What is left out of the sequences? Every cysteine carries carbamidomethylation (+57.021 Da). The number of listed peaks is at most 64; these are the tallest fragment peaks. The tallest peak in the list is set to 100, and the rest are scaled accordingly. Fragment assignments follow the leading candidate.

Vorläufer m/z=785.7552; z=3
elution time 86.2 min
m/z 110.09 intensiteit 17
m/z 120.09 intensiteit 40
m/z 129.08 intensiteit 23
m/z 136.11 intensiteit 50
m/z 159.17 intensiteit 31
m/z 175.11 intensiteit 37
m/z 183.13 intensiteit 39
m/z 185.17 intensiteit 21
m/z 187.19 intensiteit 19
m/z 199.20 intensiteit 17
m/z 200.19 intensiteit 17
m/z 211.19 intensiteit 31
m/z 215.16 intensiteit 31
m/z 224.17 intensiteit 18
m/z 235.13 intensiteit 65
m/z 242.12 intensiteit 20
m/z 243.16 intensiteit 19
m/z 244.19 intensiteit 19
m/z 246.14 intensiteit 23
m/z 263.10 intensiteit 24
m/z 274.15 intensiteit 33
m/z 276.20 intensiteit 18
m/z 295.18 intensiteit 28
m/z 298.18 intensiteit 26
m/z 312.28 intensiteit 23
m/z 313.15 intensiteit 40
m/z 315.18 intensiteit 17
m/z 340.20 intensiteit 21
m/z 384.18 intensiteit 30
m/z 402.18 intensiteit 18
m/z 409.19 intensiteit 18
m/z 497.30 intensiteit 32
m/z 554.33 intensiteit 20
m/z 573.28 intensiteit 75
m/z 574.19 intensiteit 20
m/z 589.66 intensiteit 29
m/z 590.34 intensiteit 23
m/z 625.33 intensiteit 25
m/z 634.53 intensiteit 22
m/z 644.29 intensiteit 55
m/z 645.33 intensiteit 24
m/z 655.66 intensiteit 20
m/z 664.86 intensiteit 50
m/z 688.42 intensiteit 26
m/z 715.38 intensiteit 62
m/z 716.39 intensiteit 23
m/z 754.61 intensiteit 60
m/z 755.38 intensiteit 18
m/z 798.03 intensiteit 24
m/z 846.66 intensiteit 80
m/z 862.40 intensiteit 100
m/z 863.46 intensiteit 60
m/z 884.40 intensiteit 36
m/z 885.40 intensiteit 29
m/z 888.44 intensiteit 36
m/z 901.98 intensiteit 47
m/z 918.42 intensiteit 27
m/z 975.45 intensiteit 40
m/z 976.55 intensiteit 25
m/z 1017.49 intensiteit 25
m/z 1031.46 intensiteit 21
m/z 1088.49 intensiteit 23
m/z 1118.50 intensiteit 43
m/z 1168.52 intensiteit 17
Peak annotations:
mz,ion
175.11,y1
276.20,y2
573.28,y5
644.29,y6
715.38,y7
862.40,y8
975.45,y9
1088.49,y10
313.15,b3
497.30,b5
625.33,b6
884.40,b8
634.53,b13 2+
295.18,b3-H2O
409.19,b4-NH3
554.33,b11-H2O 2+
1031.46,b21-H2O 2+
120.09,immonium F
574.19,y5 13C
645.33,y6 13C
716.39,y7 13C
863.46,y8 13C
976.55,y9 13C
Top hit: QALLAQMQPGSAALIFAAPEATR (very strong)
Modifications: none
Molecular formula: C104H171N29O31S
Calculated mass: 2354.2417 Da
Mass error: +0.9 ppm
Explained intensity: 41%
Bond coverage: 12 of 22
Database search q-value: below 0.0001
Precursor neutral mass: 2354.244 Da

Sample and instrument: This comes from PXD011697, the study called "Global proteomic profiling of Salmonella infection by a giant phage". Sample: Salmonella phage SPN3US. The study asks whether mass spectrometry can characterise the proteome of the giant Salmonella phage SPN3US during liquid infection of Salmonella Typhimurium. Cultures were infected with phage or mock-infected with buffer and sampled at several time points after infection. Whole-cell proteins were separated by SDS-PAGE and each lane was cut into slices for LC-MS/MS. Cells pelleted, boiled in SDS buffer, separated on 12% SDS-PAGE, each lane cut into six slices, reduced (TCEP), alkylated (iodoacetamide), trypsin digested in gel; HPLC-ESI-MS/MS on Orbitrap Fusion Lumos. Digested with trypsin. MS used: Orbitrap Fusion Lumos. Fragment m/z values are accurate only to about 0.5.